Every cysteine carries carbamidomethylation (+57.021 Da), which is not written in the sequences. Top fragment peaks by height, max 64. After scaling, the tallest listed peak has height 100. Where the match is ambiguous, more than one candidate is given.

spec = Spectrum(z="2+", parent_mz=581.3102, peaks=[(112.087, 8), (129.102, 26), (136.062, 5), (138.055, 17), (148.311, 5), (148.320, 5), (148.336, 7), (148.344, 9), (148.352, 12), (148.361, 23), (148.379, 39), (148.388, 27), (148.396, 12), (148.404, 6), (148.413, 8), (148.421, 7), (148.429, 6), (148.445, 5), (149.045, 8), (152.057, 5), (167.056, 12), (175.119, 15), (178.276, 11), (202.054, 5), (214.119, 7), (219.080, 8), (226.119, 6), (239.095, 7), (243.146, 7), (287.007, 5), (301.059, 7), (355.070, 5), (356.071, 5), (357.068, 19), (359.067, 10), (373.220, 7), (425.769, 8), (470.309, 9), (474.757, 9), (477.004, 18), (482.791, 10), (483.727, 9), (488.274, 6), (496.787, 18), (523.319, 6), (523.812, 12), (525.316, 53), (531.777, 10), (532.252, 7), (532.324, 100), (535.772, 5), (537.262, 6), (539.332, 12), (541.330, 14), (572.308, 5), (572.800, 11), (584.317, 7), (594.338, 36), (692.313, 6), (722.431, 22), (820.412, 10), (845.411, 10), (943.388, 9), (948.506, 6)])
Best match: VNKKS[+79.9663]PGPVR (99%)
Modifications: phosphorylation on S5
Mass error: -0.7 ppm
Intensity explained: 43%
Bonds covered: 6 of 9
Residues whose order the peaks leave open: P6-V9
Fragment matches:
532.324 → p-H3PO4^2
525.316 → y5
594.338 → y6-H3PO4
722.431 → y7-H3PO4
175.119 → y1
539.332 → b5-H3PO4
572.800 → p-NH3^2
531.777 → y9^2
820.412 → y7
482.791 → y9-H3PO4^2
470.309 → b4
474.757 → y8^2
425.769 → y8-H3PO4^2
112.087 → imm(R-NH3)
243.146 → int NK
214.119 → b2
692.313 → y6
948.506 → y8
572.308 → p-H2O^2

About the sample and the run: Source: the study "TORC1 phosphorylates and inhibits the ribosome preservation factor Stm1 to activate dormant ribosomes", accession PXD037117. Species listed for the study: Saccharomyces cerevisiae and Homo sapiens. Conditions of this sample: extract: phosphopeptides (Fe(III)-IMAC enrichment). Instrument for these spectra: Orbitrap Fusion Lumos.